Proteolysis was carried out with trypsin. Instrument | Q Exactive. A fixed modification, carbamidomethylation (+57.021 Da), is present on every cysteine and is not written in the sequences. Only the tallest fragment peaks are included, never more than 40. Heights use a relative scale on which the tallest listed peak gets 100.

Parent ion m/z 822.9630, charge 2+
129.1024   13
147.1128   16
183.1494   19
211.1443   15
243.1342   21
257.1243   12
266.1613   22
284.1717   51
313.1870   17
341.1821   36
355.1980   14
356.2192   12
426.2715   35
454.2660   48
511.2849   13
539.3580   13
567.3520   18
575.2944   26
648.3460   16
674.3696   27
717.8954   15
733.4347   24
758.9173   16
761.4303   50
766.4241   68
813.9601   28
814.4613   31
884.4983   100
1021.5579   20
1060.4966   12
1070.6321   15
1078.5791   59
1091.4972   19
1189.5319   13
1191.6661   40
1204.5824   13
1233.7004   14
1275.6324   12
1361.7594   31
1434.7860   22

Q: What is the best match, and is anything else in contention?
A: LPSGVIGHPIVYQHK
P(correct): 99%
Alternative assignments: nothing close

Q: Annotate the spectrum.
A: 129.1024 -> y1-H2O; 147.1128 -> y1; 183.1494 -> a2; 211.1443 -> b2; 266.1613 -> y2-H2O; 284.1717 -> y2; 341.1821 -> int. PSGV; 355.1980 -> b4; 426.2715 -> a5; 454.2660 -> b5; 511.2849 -> y8 2+; 539.3580 -> a6; 567.3520 -> b6; 575.2944 -> y4; 717.8954 -> y13 2+; 733.4347 -> a8; 761.4303 -> b8; 766.4241 -> y14 2+; 813.9601 -> parent-H2O 2+; 814.4613 -> parent-H2O 2+ isotope; 884.4983 -> y7; 1021.5579 -> y8; 1070.6321 -> b11; 1078.5791 -> y9; 1191.6661 -> y10; 1233.7004 -> b12; 1361.7594 -> b13; 1434.7860 -> y13